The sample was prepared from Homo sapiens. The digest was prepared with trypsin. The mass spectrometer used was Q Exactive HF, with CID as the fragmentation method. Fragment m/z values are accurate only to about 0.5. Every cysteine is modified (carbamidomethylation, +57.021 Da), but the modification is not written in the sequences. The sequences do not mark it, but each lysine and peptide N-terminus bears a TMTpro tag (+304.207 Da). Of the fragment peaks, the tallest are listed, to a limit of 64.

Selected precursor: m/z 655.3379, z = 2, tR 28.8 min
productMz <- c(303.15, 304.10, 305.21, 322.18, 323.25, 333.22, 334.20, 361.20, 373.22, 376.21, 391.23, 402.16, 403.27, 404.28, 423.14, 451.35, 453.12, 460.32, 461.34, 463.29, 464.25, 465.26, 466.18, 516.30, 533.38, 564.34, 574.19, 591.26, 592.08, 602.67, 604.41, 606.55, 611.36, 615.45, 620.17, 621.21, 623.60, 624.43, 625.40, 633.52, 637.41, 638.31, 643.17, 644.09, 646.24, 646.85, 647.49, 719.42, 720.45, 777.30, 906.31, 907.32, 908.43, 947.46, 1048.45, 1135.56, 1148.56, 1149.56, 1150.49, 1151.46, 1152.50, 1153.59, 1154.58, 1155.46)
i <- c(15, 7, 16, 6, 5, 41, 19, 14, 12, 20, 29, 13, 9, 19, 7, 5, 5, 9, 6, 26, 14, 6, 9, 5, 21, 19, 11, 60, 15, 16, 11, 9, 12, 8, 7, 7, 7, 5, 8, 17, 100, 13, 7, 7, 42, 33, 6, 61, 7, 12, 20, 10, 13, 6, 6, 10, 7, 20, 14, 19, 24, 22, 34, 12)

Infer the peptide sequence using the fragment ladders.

The uncharged mass of the precursor at m/z 655.3379 (2+) is 1308.661 Da.

y ladder as read from the C-terminus, with water plus a proton (19.018) as the base:
y? 591.26: +572.24 = a stretch of undetermined residues
y? 777.30: +186.04 = a mass that would fit W, or A + D, or E + G, or S + V
y? 906.31: +129.01 = E
MH+ - last y ion: 403.36 = V with the terminal +304.21

b ladder as read from the N-terminus, with a proton (1.007) as the base:
b1 404.28: +403.27 = V with the terminal +304.21
b2 533.38: +129.10 = E
b3 604.41: +71.03 = A
b4 719.42: +115.01 = D
b6 947.46: +228.04 = a mass that would fit D + L/I, or E + V, or M + P, or N + N
b7 1048.45: +100.99 = T
b8 1135.56: +87.11 = S
Whole peptide (MH+, less water) minus the last b ion: 156.10 = R

Partial sequence: VEAD[gap 228.04]TSR.

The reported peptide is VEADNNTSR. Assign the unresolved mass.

NN accounts for the 228.04 gap (calc. 228.086).
Whole peptide: calculated 1308.659 Da, measured 1308.661.

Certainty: near certain, 99%
Annotated peaks:
mz,ion
719.42,b_4
591.26,y_5
646.24,p-H2O²⁺
533.38,b_2
376.21,a_1
906.31,y_8
404.28,b_1
592.08,y_5 iso1
777.30,y_7
604.41,b_3
1135.56,b_8
907.32,y_8 iso1
720.45,b_4 iso1
1048.45,b_7
947.46,b_6
516.30,b_2-NH3